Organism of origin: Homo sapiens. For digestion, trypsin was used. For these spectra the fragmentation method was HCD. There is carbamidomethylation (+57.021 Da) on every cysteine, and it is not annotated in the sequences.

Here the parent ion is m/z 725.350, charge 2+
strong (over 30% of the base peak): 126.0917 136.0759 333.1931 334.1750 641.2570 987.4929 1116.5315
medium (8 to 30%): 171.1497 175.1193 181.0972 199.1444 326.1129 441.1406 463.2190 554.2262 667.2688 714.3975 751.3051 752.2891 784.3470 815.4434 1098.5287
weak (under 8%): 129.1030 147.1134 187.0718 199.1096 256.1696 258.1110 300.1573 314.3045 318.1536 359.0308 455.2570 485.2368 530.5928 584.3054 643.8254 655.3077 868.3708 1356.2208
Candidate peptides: {"[+42.0106]-YKEGDTGGPAVWK": "85%", "something else": "15%"}
Mods: acetylation on the N-terminus | Chemical formula: C66H96N16O21 | Monoisotopic mass: 1448.6936 Da | Protein match: Interferon regulatory factor 9 (IRF9, Q00978) | Residues: 69-81 | Measured neutral mass: 1448.685 Da | Order taken from the database: Y1-K2, G4-D5, G7-V11
Identified fragments: 1116.5315 -> y11, 136.0759 -> imm. Y, 334.1750 -> b2, 987.4929 -> y10, 333.1931 -> y2, 815.4434 -> y8, 463.2190 -> b3, 714.3975 -> y7, 1098.5287 -> y11-18, 147.1134 -> y1, 129.1030 -> y1-18, 187.0718 -> int EG